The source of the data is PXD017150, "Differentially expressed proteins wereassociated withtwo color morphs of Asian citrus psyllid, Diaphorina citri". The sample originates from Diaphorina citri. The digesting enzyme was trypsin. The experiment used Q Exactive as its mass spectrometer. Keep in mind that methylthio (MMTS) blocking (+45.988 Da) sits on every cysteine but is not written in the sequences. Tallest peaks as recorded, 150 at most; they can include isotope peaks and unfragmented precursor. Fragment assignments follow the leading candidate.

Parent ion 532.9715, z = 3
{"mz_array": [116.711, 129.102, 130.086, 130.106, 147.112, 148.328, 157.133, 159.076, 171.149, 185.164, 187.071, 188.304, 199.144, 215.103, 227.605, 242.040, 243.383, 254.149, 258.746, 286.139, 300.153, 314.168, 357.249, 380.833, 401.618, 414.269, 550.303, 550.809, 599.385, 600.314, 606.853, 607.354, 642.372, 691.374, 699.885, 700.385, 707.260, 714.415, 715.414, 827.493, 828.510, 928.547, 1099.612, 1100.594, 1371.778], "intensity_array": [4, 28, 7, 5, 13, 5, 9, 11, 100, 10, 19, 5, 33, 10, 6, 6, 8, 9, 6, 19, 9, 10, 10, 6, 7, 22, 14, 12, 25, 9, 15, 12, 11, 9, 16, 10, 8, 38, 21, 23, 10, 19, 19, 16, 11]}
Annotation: 147.11 y1 | 357.25 y3 | 414.27 y4 | 599.39 y6 | 714.42 y7 | 827.49 y8 | 928.55 y9 | 1099.61 y11 | 550.30 y11++ | 606.85 y12++ | 642.37 y13++ | 699.89 y14++ | 199.14 b2 | 314.17 b3 | 129.10 y1-H2O | 130.09 y1-NH3 | 691.37 y14-NH3++ | 171.15 a2 | 159.08 DA-CO internal | 187.07 DA internal | 215.10 VD internal | 286.14 VDA internal | 300.15 DAL internal | 130.11 y1-H2O iso1 | 550.81 y11++ iso1 | 607.35 y12++ iso1 | 700.39 y14++ iso1 | 715.41 y7 iso1
Proposed peptides:
- VVDALGNTIDGKGPLK | 0.99
Modifications: none
Elemental formula: C70H121N19O23
Bond coverage: 11 of 15
From protein: ATP synthase subunit alpha, mitochondrial-like (LOC103521981, A0A3Q0JIG8)
Species: Diaphorina citri
Neutral mass: 1595.893 Da
Order taken from the database: G6-N7, G11-K12, P14-L15